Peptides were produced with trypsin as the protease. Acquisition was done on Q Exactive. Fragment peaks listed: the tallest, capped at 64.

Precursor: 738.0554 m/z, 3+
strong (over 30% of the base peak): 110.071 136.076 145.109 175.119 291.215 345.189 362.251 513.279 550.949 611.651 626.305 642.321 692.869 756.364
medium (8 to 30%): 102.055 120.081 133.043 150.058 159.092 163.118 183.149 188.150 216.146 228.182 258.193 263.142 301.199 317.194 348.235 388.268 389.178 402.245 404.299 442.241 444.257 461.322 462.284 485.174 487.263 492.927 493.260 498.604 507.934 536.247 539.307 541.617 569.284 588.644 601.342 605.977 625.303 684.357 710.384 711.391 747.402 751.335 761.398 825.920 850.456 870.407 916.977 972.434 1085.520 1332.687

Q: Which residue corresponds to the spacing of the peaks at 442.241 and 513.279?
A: The distance between the peaks is 71.038, which fits the residue mass of alanine (A), 71.037.

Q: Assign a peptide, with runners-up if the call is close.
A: [iTRAQ4plex]-AEPAENNLEK[iTRAQ4plex]HELSVIM
Confidence: firm, 99%

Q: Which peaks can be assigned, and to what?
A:
102.055 → Imm-E
110.071 → Imm-H
145.109 → tag ion
150.058 → y1+
188.150 → a1+
216.146 → b1+
263.142 → y2+
317.194 → a2+
345.189 → b2+
442.241 → b3+
513.279 → b4+
539.307 → internal EK[iTRAQ4plex]H
642.321 → b5+
684.357 → b10-NH3++
692.869 → b10++
756.364 → b6+
761.398 → b11++
825.920 → b12++
870.407 → b7+
916.977 → b14-H2O++

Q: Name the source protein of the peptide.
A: Aquaporin-9 (Aqp9, Q9JJJ3), residues 279 to 295.

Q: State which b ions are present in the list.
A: b1, b2, b3, b4, b5, b6, b7, b10, b11 and b12.